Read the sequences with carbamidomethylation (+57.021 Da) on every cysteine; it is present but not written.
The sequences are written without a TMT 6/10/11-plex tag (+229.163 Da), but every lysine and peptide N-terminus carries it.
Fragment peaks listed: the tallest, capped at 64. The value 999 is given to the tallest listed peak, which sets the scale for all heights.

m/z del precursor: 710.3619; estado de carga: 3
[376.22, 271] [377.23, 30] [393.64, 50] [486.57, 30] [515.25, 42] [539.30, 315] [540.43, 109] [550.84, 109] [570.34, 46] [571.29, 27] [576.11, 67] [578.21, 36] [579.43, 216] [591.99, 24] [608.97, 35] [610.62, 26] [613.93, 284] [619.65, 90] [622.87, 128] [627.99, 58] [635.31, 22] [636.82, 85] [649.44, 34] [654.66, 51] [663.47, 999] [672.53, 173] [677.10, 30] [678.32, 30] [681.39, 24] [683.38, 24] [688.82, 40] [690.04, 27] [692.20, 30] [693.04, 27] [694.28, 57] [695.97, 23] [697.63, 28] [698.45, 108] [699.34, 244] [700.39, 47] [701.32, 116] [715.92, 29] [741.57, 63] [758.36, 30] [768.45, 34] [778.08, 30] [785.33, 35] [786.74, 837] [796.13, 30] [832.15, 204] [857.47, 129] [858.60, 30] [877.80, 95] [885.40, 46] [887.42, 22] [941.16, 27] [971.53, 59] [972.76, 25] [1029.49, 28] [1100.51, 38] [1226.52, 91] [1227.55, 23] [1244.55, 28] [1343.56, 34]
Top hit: WVNEVNEGSVSCYK
Est. probability: 99%
Not ruled out: none
Precursor mass error: -1.2 ppm | Source protein: Rab proteins geranylgeranyltransferase component A (MRS6, P32864) | Location: 96-109 | Order not fixed by the main ion series: W1-E4
Peak labels: 376.22 [y1] | 377.23 [y1 isotope] | 393.64 [y4++] | 539.30 [y2] | 540.43 [y2 isotope] | 550.84 [b7++] | 579.43 [b8++] | 613.93 [b9-H2O++] | 622.87 [b9++] | 636.82 [y9++] | 663.47 [b10-H2O++] | 672.53 [b10++] | 681.39 [y3-H2O] | 699.34 [y3] | 700.39 [y3 isotope] | 715.92 [b11++] | 758.36 [b4] | 768.45 [y4-H2O] | 786.74 [b12-H2O++] | 857.47 [b5] | 858.60 [b5 isotope] | 877.80 [b13++] | 885.40 [y5] | 971.53 [b6] | 1029.49 [y7] | 1100.51 [b7] | 1226.52 [b9-H2O] | 1244.55 [b9]

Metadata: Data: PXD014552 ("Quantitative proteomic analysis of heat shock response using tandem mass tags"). Source species: Saccharomyces cerevisiae. Reduction (TCEP), alkylation (iodoacetamide), chloroform-methanol cleanup, trypsin digestion, Sep-Pak desalting, TMT 2-plex labelling, basic-pH C18 fractionation into super-fractions, nano-LC C18 on Orbitrap Fusion/Lumos with CID MS2 ion trap and SPS-HCD MS3 (multinotch). Experimental condition: run type: fraction series; method: TMT 2-plex, multinotch SPS-MS3, Orbitrap Fusion; fraction: super-fraction 3. Fragments were measured at unit resolution, so match them within 0.5 m/z.